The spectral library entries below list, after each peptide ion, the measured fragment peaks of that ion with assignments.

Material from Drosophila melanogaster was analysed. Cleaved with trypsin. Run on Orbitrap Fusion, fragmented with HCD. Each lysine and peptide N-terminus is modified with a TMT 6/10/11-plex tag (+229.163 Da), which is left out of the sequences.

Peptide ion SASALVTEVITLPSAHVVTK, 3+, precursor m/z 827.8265
[120.080,8]
[174.054,14]
[183.112,8] int VT-H2O
[201.123,8] int VT
[209.139,12] int HV-CO
[215.138,8] int IT
[229.117,13] int EV
[230.169,69] cleaved tag
[231.097,19] int TE
[237.134,10] int HV
[248.180,19]
[296.196,11]
[343.253,10]
[359.089,9]
[365.192,10]
[376.274,72] y(1)+
[379.733,23]
[393.187,17] int PSAH
[406.761,10] y(5)++
[421.251,61]
[430.256,29]
[475.269,8] b(3)+
[477.322,51] y(2)+
[485.772,43]
[492.254,18] int PSAHV
[494.777,9]
[523.343,14]
[534.322,19] y(8)++
[534.824,19] y(8)++ isotope
[544.311,15]
[546.307,40] b(4)+
[561.355,29]
[563.300,9]
[576.390,100] y(3)+
[591.323,13] int PSAHVV
[602.442,9]
[627.974,36]
[651.377,9]
[659.391,88] b(5)+
[660.996,14]
[674.438,13]
[675.459,58] y(4)+
[707.011,11]
[758.458,74] b(6)+
[812.515,26] y(5)+
[831.383,9]
[832.532,13]
[841.496,15] b(7)-H2O+
[859.506,22] b(7)+
[883.554,10] y(6)+
[895.383,23]
[941.460,10]
[970.540,19] b(8)-H2O+
[988.549,70] b(8)+
[1008.464,13]
[1067.638,93] y(8)+
[1069.017,9]
[1087.617,38] b(9)+
[1180.721,9] y(9)+
[1201.700,9]
[1281.768,11] y(10)+
[1283.738,11] b(11)-H2O+
[1284.739,13] b(11)-H2O+ isotope
[1301.749,9] b(11)+
Confidence in the match: firm